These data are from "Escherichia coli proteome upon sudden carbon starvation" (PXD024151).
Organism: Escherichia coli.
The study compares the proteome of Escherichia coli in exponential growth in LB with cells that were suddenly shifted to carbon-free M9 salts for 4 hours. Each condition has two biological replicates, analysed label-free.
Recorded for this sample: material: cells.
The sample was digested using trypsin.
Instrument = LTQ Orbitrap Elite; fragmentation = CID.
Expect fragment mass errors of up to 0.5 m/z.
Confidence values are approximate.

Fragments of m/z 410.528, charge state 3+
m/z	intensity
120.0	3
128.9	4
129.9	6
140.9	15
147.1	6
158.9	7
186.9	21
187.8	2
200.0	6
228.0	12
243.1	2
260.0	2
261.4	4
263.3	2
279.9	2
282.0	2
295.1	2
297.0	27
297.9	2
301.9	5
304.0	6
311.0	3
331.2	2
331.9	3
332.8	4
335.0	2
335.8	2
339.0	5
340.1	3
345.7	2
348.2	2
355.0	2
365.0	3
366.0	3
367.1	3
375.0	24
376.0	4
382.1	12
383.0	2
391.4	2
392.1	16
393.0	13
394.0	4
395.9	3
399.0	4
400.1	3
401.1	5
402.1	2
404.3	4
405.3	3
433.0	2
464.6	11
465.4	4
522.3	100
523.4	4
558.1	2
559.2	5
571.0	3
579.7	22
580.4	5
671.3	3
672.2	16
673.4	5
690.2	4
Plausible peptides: {"ADDMKFFAER": "confident, 99%"}
Modified residues: none; Formula: C54H80N14O17S; Protein match: Asparagine--tRNA ligase (asnS, P58694); Position in protein: 282-291; Precursor neutral mass: 1228.562 Da; Order not fixed by the main ion series: E9-R10
Labelled peaks:
120.0	3	unassigned
128.9	4	unassigned
129.9	6	unassigned
140.9	15	unassigned
147.1	6	unassigned
158.9	7	a(2)+
186.9	21	b(2)+
187.8	2	unassigned
200.0	6	unassigned
228.0	12	unassigned
243.1	2	unassigned
260.0	2	unassigned
261.4	4	unassigned
263.3	2	unassigned
279.9	2	unassigned
282.0	2	unassigned
295.1	2	unassigned
297.0	27	unassigned
297.9	2	unassigned
301.9	5	b(3)+
304.0	6	y(2)+
311.0	3	unassigned
331.2	2	unassigned
331.9	3	unassigned
332.8	4	unassigned
335.0	2	y(5)++
335.8	2	unassigned
339.0	5	unassigned
340.1	3	unassigned
345.7	2	unassigned
348.2	2	unassigned
355.0	2	unassigned
365.0	3	unassigned
366.0	3	unassigned
367.1	3	unassigned
375.0	24	y(3)+
376.0	4	y(3)+ M+1
382.1	12	unassigned
383.0	2	unassigned
391.4	2	unassigned
392.1	16	unassigned
393.0	13	unassigned
394.0	4	unassigned
395.9	3	unassigned
399.0	4	unassigned
400.1	3	unassigned
401.1	5	unassigned
402.1	2	unassigned
404.3	4	unassigned
405.3	3	unassigned
433.0	2	b(4)+
464.6	11	y(7)++
465.4	4	unassigned
522.3	100	y(8)++
523.4	4	unassigned
558.1	2	unassigned
559.2	5	unassigned
571.0	3	unassigned
579.7	22	y(9)++
580.4	5	unassigned
671.3	3	unassigned
672.2	16	unassigned
673.4	5	unassigned
690.2	4	b(6)-H2O+